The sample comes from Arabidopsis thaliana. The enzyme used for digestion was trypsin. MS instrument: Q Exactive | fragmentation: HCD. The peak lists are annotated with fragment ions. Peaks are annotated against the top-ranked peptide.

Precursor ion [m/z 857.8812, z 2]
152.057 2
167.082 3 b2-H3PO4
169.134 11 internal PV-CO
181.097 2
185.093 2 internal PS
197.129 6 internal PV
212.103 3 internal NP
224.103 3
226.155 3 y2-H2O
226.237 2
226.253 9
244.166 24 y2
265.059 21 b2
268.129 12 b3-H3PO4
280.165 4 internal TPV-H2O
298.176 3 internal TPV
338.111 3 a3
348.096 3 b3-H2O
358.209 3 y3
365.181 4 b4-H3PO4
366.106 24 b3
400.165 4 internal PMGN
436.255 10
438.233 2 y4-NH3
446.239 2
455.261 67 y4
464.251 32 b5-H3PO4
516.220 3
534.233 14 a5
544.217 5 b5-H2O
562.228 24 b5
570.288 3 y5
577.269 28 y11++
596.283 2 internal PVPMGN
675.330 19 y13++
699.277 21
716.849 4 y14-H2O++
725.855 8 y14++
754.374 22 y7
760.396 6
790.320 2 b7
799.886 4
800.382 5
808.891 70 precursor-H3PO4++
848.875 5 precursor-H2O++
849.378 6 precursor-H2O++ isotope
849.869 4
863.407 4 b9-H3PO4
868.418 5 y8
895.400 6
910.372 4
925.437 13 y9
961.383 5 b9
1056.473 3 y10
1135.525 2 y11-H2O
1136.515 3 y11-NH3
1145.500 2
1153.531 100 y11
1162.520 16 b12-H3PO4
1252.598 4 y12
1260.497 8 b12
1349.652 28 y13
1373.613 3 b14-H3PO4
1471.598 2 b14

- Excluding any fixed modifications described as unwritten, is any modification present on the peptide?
  Affirmative: phosphorylation on S1.

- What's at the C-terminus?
  Lysine, K.

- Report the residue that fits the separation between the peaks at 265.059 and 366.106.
  Peak-to-peak difference 101.047; matches threonine (T), residue mass 101.048.

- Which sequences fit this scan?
  S(ph)PTPVPMGNPSDPNPK (95%)

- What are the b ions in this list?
  b2, b3, b5, b7, b9, b12 and b14.

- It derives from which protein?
  GYF domain-containing protein (At1g27430, F4HSW8), residues 50 to 65; it is shared, with other genes numbering 5.

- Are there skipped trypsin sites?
  Missed sites: 0.

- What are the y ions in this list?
  y2, y3, y4, y5, y7, y8, y9, y10, y11, y12, y13 and y14.